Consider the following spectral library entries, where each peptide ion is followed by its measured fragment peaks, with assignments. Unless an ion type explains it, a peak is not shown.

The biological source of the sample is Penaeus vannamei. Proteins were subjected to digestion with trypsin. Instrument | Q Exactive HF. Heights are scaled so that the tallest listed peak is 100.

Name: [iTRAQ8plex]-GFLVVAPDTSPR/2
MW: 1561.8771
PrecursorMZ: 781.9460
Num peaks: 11
175.119 60 y1
255.144 31 y2-17
272.171 29 y2
362.230 46 b1
460.250 100 y4
481.307 36 a2
509.303 44 b2
622.383 46 b3
721.453 34 b4
941.507 28 y9
1054.576 26 y10
Match confidence: 99%